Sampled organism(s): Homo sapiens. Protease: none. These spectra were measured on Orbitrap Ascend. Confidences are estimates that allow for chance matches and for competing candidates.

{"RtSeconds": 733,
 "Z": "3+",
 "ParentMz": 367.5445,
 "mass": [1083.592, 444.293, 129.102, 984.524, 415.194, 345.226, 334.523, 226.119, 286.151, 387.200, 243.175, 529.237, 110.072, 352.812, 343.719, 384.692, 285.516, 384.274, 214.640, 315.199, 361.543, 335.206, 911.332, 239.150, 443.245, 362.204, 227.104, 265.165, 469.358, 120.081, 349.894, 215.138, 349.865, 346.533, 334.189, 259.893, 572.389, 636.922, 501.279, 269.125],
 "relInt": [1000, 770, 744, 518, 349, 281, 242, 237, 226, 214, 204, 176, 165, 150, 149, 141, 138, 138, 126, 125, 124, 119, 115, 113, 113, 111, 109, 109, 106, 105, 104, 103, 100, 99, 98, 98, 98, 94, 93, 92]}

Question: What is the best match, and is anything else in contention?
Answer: REENKVRAV (almost certain)

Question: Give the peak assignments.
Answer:
| m/z | ion |
|---|---|
| 269.125 | b(2)-17 |
| 286.151 | b(2) |
| 335.206 | y(6)-17^2 |
| 343.719 | y(6)^2 |
| 345.226 | y(3) |
| 361.543 | prec-18^3 |
| 384.274 | int(KVR) |
| 387.200 | a(3) |
| 415.194 | b(3) |
| 444.293 | y(4) |
| 529.237 | b(4) |
| 572.389 | y(5) |

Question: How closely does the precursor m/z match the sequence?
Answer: The error is +1.7 ppm relative to the theoretical m/z of 367.5439.

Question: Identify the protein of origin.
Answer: Mitotic interactor and substrate of PLK1 (MISP, Q8IVT2), residues 256 to 264.